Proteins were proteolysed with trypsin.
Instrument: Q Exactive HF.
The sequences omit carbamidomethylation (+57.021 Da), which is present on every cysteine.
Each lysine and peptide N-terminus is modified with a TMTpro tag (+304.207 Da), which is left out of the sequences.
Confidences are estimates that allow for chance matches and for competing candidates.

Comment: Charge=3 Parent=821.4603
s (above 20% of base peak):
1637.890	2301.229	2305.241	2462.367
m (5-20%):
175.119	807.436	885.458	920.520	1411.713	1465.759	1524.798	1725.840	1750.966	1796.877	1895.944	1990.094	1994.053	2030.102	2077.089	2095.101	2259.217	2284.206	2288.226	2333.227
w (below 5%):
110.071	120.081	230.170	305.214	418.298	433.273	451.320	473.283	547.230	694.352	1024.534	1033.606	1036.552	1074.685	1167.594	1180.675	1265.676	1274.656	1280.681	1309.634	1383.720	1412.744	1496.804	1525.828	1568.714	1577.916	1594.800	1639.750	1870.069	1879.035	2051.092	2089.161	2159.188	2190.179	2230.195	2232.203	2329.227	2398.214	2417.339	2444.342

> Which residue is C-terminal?
Arginine, i.e. R.

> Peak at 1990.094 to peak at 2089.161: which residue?
Gap of 99.067 observed, consistent with residue mass 99.068 for valine (V).

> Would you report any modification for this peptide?
Nope.

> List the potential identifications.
{"QCTLLLFLQRPWEVAQR": "99%"}

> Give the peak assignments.
120.081 immonium F
175.119 y1
305.214 cleaved tag
433.273 b1
473.283 y4
694.352 b3
807.436 b4
885.458 y7
920.520 b5
1024.534 y8-NH3
1033.606 b6
1180.675 b7
1265.676 y10-NH3
1412.744 y11-NH3
1525.828 y12-NH3
1577.916 b10
1870.069 y15
1990.094 b13
2030.102 y16
2089.161 b14
2462.367 precursor

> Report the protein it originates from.
Trafficking protein particle complex subunit 10 (Trappc10, F1MAQ4), residues 314 to 330 (shared; other genes: 1).